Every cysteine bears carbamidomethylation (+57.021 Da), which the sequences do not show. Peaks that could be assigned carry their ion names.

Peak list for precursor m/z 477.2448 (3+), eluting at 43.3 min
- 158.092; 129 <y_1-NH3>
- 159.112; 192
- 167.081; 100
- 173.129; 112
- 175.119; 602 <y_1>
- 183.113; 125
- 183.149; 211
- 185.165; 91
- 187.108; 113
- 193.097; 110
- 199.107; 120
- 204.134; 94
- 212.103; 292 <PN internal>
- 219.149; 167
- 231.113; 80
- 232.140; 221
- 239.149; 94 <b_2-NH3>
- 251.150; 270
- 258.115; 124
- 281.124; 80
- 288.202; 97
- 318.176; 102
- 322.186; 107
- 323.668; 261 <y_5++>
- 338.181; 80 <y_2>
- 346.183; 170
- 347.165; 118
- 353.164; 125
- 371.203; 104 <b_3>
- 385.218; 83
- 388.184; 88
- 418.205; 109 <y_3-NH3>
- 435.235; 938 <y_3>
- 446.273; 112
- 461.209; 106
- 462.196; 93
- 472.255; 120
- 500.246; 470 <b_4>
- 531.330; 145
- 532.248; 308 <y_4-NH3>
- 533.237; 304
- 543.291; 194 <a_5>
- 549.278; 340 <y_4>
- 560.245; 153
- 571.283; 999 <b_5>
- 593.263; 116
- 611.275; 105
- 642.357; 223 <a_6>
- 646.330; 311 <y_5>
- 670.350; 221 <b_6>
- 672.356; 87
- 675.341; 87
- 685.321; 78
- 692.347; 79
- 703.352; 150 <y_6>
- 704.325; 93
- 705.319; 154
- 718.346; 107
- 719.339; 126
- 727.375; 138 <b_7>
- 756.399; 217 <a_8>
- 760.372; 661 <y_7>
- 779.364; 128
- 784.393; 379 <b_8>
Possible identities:
* VRDEAVGGPNPYR 99%
Modified residues: none; Precursor error: +1.1 ppm; Bonds covered: 10 of 12; Species: Ruegeria pomeroyi; Precursor neutral mass: 1428.713 Da

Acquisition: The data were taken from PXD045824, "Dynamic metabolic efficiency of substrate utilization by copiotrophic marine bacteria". Species listed for the study: Alteromonas macleodii and Ruegeria pomeroyi DSS-3. Conditions of this sample: strain: DSS-3; material: cells; medium: acetate. Proteins were proteolysed with trypsin. Which instrument? Orbitrap Fusion.